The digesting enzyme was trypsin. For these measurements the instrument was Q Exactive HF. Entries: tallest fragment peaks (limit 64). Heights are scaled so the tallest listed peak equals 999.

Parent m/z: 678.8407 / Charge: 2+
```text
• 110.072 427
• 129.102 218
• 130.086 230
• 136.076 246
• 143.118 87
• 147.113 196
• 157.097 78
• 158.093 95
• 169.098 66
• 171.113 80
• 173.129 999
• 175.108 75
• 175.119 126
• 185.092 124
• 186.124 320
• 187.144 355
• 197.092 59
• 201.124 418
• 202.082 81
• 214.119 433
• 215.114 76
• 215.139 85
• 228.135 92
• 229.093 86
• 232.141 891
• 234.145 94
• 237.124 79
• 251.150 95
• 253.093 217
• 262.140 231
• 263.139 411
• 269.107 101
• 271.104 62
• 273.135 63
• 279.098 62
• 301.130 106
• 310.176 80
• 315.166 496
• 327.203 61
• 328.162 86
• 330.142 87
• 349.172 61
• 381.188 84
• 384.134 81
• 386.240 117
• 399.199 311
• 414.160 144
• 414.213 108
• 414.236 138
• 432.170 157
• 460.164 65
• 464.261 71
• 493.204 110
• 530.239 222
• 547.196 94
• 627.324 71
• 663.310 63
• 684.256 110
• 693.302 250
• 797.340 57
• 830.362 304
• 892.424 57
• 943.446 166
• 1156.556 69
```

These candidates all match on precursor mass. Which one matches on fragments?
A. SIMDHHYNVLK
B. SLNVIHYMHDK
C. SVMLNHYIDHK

B, sequence SLNVIHYMHDK. Matches (b and y ions) = 3 for A, 11 for B and 2 for C.

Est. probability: 0.99
Fragment assignments: {"imm H": 110.072, "y1-H2O": 129.102, "y1-NH3": 130.086, "imm Y": 136.076, "y1": 147.113, "a2": 173.129, "internal-NV-CO": 186.124, "b2": 201.124, "internal-NV": 214.119, "internal-LN": 228.135, "internal-IH": 251.150, "internal-HD": 253.093, "y2": 262.140, "internal-MH": 269.107, "internal-HY-CO": 273.135, "internal-HY": 301.130, "b3": 315.166, "internal-LNV": 327.203, "y3-H2O": 381.188, "internal-MHD": 384.134, "a4": 386.240, "y3": 399.199, "internal-IHY": 414.213, "b4": 414.236, "internal-HYM": 432.170, "internal-NVIH": 464.261, "y4": 530.239, "internal-YMHD": 547.196, "y5": 693.302, "y6": 830.362, "y7": 943.446, "y9": 1156.556}